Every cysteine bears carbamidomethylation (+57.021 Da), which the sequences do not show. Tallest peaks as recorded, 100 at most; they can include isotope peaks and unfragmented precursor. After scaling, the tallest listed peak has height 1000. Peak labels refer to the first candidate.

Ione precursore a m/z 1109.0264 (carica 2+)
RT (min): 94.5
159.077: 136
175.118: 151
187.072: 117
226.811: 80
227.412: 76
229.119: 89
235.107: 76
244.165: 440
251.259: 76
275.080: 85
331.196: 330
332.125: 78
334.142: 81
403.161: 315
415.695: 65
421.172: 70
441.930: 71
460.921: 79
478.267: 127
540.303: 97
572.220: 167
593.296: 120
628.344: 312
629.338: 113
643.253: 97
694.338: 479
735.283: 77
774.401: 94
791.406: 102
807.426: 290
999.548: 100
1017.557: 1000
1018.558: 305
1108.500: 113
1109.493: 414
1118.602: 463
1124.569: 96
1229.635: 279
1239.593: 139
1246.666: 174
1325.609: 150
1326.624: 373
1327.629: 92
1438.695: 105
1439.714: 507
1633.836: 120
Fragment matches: 244.165 = y2+, 331.196 = y3+, 478.267 = y4+, 593.296 = y5+, 694.338 = y6+, 807.426 = y7+, 1017.557 = y9+, 1118.602 = y10+, 1246.666 = y11+, 1633.836 = y14+, 187.072 = b2+, 334.142 = b3+, 421.172 = b4+, 999.548 = y9-H2O+, 1229.635 = y11-NH3+, 403.161 = b4-H2O+, 159.077 = a2+, 235.107 = internal-FS, 275.080 = internal-NC, 540.303 = internal-PIITD, 1018.558 = y9+ M+1
Assignment: DAFSYNCLQTPIITDFSPK
Estimated confidence: almost certain, 99%
Modified residues: only the fixed ones | Error: -3.5 ppm | Protein: Fibrocystin-L (PKHD1L1, Q86WI1)

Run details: In terms of species, the sample is from Homo sapiens. Recorded for this sample: clinical group: rheumatoid arthritis; material: CD56+ NK cells; treatment: tocilizumab; time: 4 months; method: LC-MS/MS Q Exactive. Protease for the digest: trypsin. Note that fragmentation was by HCD.